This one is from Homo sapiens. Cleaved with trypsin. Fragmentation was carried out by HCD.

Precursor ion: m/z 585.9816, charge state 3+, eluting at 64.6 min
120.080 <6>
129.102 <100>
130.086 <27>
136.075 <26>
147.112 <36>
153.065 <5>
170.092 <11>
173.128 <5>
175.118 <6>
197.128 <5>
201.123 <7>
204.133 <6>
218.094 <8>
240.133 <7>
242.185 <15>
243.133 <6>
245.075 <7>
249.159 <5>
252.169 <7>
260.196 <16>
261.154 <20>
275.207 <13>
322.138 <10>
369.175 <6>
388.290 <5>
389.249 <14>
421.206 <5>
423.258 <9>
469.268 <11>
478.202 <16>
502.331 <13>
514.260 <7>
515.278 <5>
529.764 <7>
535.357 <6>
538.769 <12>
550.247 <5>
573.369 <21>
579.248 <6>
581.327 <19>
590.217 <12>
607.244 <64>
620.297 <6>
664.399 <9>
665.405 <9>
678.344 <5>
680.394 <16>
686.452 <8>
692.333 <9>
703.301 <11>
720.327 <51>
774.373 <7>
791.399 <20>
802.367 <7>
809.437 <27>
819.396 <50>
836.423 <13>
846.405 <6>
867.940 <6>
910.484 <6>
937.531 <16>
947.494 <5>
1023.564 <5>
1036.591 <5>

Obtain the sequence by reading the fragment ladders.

Precursor: m/z 585.9816; charge: 3+; neutral mass: 1754.923 Da.

y series | from C-terminus | start H2O + H+ (19.018):
y1 147.112: +128.094 = K
y2 260.196: +113.084 = L/I
y3 423.258: +163.062 = Y
y5 581.327: +158.069 = maybe A + S, or G + T; order not shown
y6 680.394: +99.067 = V
y7 809.437: +129.043 = E
y8 937.531: +128.094 = K
y9 1036.591: +99.060 = V
Remaining mass between the last y ion and MH+: 719.34 = a gap, not read here

b ions in order from the N-terminus, measured from a proton (1.007):
b? 478.202: +477.195 = a gap, not read here
b? 607.244: +129.042 = E
b? 720.327: +113.083 = L/I
b? 819.396: +99.069 = V
b? 947.494: +128.098 = K

What the steps support is <gap 477.195>ELVKEV<gap 158.069>YLK; they leave the rest open. L = Leu or Ile.

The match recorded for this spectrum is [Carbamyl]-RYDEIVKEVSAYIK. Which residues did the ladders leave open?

The gap of 477.195 is [Carbamyl]-RYD, calculated 477.197.
The gap of 158.069 is SA, calculated 158.069.
Total: 1754.920 Da calculated, 1754.923 Da from the precursor.

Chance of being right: 0.99
Labelled peaks: y_1-H2O 129.102; b_4 607.244; b_5 720.327; b_6 819.396; y_1 147.112; y_7 809.437; y_1-NH3 130.086; immonium Y 136.075; a_6 791.399; y_5 581.327; y_2 260.196; b_3 478.202; y_6 680.394; y_8 937.531; y_2-H2O 242.185; b_4-NH3 590.217; b_8++ 538.769; y_8++ 469.268; b_5-NH3 703.301; int(SAY) 322.138; a_5 692.333; y_3 423.258; b_6-NH3 802.367; int(DE) 245.075; b_8-H2O++ 529.764; a_4 579.248; int(EI) 243.133; y_9 1036.591; int(VSAY) 421.206; b_7 947.494